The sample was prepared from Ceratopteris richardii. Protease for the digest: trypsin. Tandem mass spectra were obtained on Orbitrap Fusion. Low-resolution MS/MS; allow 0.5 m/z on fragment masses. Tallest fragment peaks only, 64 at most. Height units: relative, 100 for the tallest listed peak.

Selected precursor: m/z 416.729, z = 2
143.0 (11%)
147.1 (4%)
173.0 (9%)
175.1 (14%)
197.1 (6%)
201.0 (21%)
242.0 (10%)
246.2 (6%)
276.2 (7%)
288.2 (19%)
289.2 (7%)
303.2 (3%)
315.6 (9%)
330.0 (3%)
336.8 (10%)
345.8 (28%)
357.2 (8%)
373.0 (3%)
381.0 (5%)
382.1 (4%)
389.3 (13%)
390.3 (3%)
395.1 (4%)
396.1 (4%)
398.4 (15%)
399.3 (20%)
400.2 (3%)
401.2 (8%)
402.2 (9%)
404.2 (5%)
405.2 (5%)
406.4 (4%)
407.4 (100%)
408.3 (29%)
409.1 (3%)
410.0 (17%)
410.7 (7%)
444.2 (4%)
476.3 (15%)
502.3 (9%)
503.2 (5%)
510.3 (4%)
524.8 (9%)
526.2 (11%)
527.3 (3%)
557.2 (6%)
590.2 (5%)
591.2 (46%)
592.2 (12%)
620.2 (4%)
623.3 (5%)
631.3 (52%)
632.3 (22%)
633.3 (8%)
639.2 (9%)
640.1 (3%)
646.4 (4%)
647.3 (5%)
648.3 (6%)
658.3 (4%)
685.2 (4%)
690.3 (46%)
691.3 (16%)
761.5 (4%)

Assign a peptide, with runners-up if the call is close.
AAVDSLTR
Confidence: high

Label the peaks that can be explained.
175.1 y1, 276.2 y2, 389.3 y3, 476.3 y4, 591.2 y5, 690.3 y6, 345.8 y6^2+, 761.5 y7, 143.0 b2, 242.0 b3, 357.2 b4, 444.2 b5, 557.2 b6, 658.3 b7, 407.4 parent-H2O^2+, 390.3 y3 iso1, 592.2 y5 iso1, 691.3 y6 iso1